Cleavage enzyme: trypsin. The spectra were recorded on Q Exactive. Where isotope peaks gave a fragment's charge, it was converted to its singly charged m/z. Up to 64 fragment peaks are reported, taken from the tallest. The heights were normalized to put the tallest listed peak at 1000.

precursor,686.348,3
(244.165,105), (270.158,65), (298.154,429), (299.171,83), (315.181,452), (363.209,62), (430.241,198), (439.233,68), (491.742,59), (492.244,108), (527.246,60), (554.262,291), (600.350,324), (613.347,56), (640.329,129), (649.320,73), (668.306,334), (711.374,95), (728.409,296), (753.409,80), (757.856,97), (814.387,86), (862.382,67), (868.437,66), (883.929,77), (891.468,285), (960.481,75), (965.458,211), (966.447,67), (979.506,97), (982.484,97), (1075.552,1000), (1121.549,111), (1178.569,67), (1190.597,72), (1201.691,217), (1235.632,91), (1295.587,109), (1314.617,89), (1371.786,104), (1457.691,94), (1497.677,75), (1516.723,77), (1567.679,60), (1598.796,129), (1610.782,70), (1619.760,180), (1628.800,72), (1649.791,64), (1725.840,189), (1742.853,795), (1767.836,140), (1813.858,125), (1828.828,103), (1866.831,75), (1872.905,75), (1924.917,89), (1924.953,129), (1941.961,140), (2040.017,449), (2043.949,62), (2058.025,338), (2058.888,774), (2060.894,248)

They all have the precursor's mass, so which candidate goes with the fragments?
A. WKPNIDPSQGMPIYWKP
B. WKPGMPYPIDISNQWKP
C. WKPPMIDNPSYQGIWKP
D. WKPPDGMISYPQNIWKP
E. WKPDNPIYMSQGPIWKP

C, namely WKPPMIDNPSYQGIWKP. b and y ions with a match: 7 for A, 7 for B, 17 for C, 8 for D and 8 for E.

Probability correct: 0.99
Ion assignments: 1075.552 (y9); 1742.853 (y15); 315.181 (b2); 298.154 (b2-NH3); 668.306 (int PPMIDN); 600.350 (y5); 728.409 (y6); 554.262 (int PPMID); 891.468 (y7); 965.458 (b8-NH3); 430.241 (y3); 1725.840 (y15-NH3); 1941.961 (b16); 640.329 (b5); 1924.953 (b16-NH3); 1813.858 (b15); 244.165 (y2); 757.856 (b13²⁺); 982.484 (b8); 711.374 (y6-NH3); 1457.691 (b12); 299.171 (int QGI); 753.409 (b6); 960.481 (y8-H2O); 1497.677 (b13-NH3); 439.233 (int PPMI); 868.437 (b7); 491.742 (b8²⁺)